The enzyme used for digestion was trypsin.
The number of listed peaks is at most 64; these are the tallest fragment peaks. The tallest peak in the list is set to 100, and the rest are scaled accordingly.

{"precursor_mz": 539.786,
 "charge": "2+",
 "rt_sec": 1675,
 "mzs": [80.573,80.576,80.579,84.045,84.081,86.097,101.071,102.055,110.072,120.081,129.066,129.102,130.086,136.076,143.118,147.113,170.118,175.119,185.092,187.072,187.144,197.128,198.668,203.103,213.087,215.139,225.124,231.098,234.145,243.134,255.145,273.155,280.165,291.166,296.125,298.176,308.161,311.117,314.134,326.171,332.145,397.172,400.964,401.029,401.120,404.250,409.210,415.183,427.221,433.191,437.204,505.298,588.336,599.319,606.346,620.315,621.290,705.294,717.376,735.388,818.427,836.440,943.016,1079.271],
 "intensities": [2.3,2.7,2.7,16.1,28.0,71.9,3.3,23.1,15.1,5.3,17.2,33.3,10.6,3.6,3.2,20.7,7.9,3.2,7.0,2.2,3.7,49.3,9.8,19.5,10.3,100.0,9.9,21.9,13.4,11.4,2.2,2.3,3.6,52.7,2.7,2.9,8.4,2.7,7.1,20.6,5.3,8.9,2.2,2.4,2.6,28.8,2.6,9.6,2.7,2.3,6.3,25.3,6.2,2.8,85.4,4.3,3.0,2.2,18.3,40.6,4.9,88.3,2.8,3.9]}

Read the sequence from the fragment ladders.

At charge 2+, a precursor m/z of 539.786 gives a neutral mass of 1077.557 Da.

y-ion ladder, read starting at the C-terminus, from H2O plus a proton (19.018):
y1 147.113: +128.095 = K
y2 234.145: +87.032 = S
y3 291.166: +57.021 = G
y4 404.250: +113.084 = L/I
y5 505.298: +101.048 = T
y6 606.346: +101.048 = T
y7 735.388: +129.042 = E
y8 836.440: +101.052 = T
Mass difference, last y ion to MH+: 242.12 = perhaps E + L/I, or K + N (order unknown)

Result: (242.12 Da)TETTLGSK, incomplete where a mass is shown. L is written for L/I.

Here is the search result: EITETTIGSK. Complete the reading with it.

242.12 Da is EI, whose residues add up to 242.127.
The whole peptide comes to 1077.555 Da, against 1077.557 measured.

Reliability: very strong
What each peak is: 84.045 [immonium E-H2O], 84.081 [immonium K-NH3], 86.097 [immonium L/I], 102.055 [a1], 129.102 [y1-H2O], 130.086 [y1-NH3], 147.113 [y1], 185.092 [TT-H2O internal], 203.103 [TT internal], 213.087 [TE-H2O internal], 215.139 [a2], 225.124 [b2-H2O], 231.098 [TE internal], 234.145 [y2], 243.134 [b2], 273.155 [y3-H2O], 291.166 [y3], 314.134 [TET-H2O internal], 326.171 [b3-H2O], 332.145 [TET internal], 404.250 [y4], 433.191 [TETT internal], 505.298 [y5], 588.336 [y6-H2O], 606.346 [y6], 717.376 [y7-H2O], 735.388 [y7], 818.427 [y8-H2O], 836.440 [y8]